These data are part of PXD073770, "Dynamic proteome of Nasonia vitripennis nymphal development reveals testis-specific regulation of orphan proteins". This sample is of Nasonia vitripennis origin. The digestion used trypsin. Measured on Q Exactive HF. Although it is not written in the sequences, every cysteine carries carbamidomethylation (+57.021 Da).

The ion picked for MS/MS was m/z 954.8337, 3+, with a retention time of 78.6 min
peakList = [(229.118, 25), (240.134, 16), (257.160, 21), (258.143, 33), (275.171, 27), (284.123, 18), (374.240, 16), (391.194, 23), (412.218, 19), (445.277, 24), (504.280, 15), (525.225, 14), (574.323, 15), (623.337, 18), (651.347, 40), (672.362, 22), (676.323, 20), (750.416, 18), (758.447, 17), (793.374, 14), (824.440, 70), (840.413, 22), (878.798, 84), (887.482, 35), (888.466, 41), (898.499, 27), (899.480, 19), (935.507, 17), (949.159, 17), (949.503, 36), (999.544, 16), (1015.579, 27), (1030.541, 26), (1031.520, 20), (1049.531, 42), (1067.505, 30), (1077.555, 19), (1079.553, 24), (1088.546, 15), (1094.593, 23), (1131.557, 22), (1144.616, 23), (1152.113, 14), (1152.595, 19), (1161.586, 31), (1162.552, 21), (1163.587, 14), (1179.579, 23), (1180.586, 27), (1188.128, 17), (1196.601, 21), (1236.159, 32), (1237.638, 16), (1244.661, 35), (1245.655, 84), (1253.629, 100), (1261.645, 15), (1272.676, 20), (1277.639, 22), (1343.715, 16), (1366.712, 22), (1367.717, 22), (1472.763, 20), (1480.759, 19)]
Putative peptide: IDYPADKYTPLIEAQEKEALEAVQK
Certainty: 99%
Lower-ranked matches: -
Calculated monoisotopic mass: 2861.4699 Da
Mass error: +3.3 ppm
Explained intensity: 45%
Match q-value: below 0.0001
Protein: ATP synthase subunit d, mitochondrial (100120253, A0A7M6UVL4)
Protein positions: 78-102
Taxon: Nasonia vitripennis
Measured neutral mass: 2861.479 Da
Order not fixed by the main ion series: I1-D2, P4-A5, Y8-T9, P10-L11, Q24-K25
Annotation:
878.798  y(23)^3
824.440  y(22)^3
887.482  y(8)
258.143  y(2)-NH3
1236.159  y(22)^2
1067.505  b(9)
275.171  y(2)
1015.579  y(9)
898.499  y(16)^2
1030.541  y(18)^2
229.118  b(2)
1079.553  b(19)-H2O^2
445.277  y(4)
1094.593  y(19)^2
1144.616  y(10)
1277.639  b(11)
672.362  y(12)^2
257.160  y(2)-H2O
1272.676  y(11)
1472.763  y(13)
412.218  PADK internal
284.123  PAD internal
949.159  precursor-NH3^3
758.447  y(7)
1343.715  y(12)
374.240  y(3)
1088.546  b(19)^2
574.323  y(5)
1152.113  y(20)^2